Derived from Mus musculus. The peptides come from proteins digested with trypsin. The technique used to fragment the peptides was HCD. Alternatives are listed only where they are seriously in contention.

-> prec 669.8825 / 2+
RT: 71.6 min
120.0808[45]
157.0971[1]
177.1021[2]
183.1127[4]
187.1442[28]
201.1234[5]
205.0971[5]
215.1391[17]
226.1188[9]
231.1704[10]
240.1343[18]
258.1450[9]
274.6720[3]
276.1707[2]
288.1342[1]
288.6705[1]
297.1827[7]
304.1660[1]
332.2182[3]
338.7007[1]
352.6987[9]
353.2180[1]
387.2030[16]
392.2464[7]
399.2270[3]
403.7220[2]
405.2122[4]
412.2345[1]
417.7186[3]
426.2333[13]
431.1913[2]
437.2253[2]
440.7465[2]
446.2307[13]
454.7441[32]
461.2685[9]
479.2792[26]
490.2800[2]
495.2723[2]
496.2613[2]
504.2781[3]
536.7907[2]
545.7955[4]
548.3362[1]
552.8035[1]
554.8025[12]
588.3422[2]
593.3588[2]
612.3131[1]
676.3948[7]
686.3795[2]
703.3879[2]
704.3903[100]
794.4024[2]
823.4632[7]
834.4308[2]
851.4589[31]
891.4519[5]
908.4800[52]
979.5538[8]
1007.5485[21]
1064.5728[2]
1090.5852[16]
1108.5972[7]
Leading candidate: (tmtpro)-SSPQFGVTLV, probability 0.99
PTMs: a TMTpro tag on the N-terminus; Explained intensity: 75%; Bonds covered: 7 of 9; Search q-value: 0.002; Protein: Electrogenic aspartate/glutamate antiporter SLC25A12, mitochondrial (Slc25a12, Q8BH59); Residues: 587-596; Protein's organism: Mus musculus; Neutral mass: 1337.750 Da; Peptide ends: one end was not made by the enzyme; Order not fixed by the main ion series: P3-Q4, L9-V10
Peak identities: 231.1704 -> y2, 332.2182 -> y3, 392.2464 -> b1, 479.2792 -> b2, 704.3903 -> b4, 851.4589 -> b5, 908.4800 -> b6, 1007.5485 -> b7, 1108.5972 -> b8, 461.2685 -> b2-18, 686.3795 -> b4-18, 834.4308 -> b5-17, 891.4519 -> b6-17, 1090.5852 -> b8-18, 548.3362 -> a3, 676.3948 -> a4, 823.4632 -> a5, 979.5538 -> a7, 157.0971 -> int(GV), 177.1021 -> int(FG-28), 183.1127 -> int(VT-18), 187.1442 -> int(TL-28), 201.1234 -> int(VT), 205.0971 -> int(FG), 215.1391 -> int(TL), 226.1188 -> int(PQ), 240.1343 -> int(GVT-18), 258.1450 -> int(GVT), 304.1660 -> int(FGV), 405.2122 -> int(FGVT), 120.0808 -> Imm-F